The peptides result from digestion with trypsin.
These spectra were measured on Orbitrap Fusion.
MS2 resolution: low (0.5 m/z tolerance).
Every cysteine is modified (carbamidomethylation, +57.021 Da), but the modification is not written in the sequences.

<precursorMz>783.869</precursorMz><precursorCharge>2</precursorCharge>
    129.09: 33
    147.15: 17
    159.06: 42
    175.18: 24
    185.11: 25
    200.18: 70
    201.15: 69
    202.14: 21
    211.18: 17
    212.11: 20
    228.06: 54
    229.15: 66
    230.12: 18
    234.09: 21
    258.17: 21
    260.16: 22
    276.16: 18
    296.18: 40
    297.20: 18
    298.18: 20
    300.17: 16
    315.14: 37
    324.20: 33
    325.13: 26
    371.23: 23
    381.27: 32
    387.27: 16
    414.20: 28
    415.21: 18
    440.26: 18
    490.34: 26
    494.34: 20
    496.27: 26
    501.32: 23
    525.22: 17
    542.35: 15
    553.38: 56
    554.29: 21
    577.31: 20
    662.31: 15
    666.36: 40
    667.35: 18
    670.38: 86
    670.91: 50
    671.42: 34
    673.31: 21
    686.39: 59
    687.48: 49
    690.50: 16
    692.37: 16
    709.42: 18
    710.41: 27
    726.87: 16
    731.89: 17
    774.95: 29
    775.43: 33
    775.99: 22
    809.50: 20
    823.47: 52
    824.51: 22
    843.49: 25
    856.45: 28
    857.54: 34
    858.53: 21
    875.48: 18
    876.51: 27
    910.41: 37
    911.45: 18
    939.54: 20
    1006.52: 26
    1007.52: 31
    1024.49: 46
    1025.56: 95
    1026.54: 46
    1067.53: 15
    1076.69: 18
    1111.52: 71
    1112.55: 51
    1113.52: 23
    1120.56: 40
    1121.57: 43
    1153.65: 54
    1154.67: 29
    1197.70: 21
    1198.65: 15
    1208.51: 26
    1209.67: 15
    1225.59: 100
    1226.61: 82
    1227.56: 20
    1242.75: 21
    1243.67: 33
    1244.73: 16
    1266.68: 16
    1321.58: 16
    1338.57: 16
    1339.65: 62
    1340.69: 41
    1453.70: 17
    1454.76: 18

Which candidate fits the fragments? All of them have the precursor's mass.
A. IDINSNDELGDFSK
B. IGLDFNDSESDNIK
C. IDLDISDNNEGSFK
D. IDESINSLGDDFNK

IDINSNDELGDFSK, listed as A. Matched b and y ion counts: 14 for A, 5 for B, 8 for C and 6 for D.

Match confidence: near certain, 99%
Matched peaks: y1-H2O+ (129.09), y1+ (147.15), b2-H2O+ (211.18), b2+ (229.15), y2+ (234.09), b3-H2O+ (324.20), y3+ (381.27), y4+ (496.27), b5-H2O+ (525.22), y5+ (553.38), y5+ isotope (554.29), y6+ (666.36), y6+ isotope (667.35), parent-H2O++ (774.95), y8+ (910.41), y8+ isotope (911.45), y9-H2O+ (1006.52), y9+ (1024.49), y10+ (1111.52), y10+ isotope (1112.55), y11-NH3+ (1208.51), y11-NH3+ isotope (1209.67), y11+ (1225.59), y11+ isotope (1226.61), y12-NH3+ (1321.58), y12+ (1338.57), y13+ (1453.70), y13+ isotope (1454.76)